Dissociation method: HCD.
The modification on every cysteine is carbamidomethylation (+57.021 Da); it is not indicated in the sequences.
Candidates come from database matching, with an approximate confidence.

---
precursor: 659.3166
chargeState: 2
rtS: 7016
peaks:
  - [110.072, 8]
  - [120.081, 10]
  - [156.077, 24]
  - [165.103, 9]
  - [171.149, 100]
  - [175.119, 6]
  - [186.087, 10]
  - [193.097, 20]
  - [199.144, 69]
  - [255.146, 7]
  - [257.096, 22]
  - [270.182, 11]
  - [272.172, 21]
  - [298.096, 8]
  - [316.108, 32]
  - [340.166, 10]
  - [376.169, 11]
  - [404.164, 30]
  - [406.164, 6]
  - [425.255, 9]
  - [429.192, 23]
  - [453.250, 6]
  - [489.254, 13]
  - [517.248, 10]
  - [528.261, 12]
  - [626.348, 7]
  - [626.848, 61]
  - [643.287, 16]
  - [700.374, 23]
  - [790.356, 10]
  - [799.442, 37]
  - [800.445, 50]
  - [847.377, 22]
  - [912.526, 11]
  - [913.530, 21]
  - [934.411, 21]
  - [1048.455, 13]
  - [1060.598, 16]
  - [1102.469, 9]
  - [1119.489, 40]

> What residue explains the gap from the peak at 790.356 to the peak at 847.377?
The two peaks differ by 57.021; this matches glycine (G), residue mass 57.021.

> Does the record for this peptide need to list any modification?
Negative.

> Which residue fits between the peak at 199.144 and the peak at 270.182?
The spacing of 71.038 matches alanine (A), whose residue mass is 71.037.

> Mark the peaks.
[(156.08, "y1"), (316.11, "y2"), (429.19, "y3"), (528.26, "y4"), (643.29, "y5"), (790.36, "y6"), (847.38, "y7"), (934.41, "y8"), (1048.46, "y9"), (1119.49, "y10"), (199.14, "b2"), (270.18, "b3"), (298.10, "y2-H2O"), (1102.47, "y10-NH3"), (453.25, "b5-H2O"), (171.15, "a2"), (186.09, "int AN"), (110.07, "imm. H"), (120.08, "imm. F")]

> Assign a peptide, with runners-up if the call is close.
* VVANSGFDVLCH (99%)

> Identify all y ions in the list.
y1, y2, y3, y4, y5, y6, y7, y8, y9 and y10.

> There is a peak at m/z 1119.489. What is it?
The peak at m/z 1119.489 belongs to y10, i.e. the last 10 residues (ANSGFDVLCH), charge 1+.

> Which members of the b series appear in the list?
b2 and b3.